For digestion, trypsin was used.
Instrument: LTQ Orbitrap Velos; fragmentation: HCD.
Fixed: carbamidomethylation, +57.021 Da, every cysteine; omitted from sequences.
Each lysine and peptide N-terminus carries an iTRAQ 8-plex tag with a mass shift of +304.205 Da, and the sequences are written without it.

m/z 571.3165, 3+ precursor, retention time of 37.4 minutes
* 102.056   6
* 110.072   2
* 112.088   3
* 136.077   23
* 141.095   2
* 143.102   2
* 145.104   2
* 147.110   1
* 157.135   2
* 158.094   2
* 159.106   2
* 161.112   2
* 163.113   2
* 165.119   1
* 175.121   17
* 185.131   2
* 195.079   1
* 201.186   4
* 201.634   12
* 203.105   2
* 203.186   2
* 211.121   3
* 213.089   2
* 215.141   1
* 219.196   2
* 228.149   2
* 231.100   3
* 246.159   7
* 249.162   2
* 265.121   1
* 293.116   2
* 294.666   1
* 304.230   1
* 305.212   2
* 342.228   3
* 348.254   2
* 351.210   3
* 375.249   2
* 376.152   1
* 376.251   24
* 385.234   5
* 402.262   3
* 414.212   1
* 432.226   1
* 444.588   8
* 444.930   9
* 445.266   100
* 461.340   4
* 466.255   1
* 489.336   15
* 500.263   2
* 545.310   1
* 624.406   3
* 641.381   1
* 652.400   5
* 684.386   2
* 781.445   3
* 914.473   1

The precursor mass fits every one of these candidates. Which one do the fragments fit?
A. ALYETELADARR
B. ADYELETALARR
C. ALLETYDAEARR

Option A. Matching b and y ions: 10 for A, 4 for B and 5 for C.

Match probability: 0.99
Ion assignments: 102.056 (Imm-E), 112.088 (Imm-R-NH3), 136.077 (Imm-Y), 158.094 (y1-NH3), 175.121 (y1), 201.634 (y3 2+), 294.666 (y5 2+), 305.212 (whole tag), 348.254 (a1), 351.210 (y6 2+), 376.251 (b1), 385.234 (y3-NH3), 402.262 (y3), 414.212 (internal ADAR), 461.340 (a2), 466.255 (y8 2+), 489.336 (b2), 500.263 (y4-NH3), 624.406 (a3), 652.400 (b3), 684.386 (y6-NH3), 781.445 (b4), 914.473 (y8-NH3)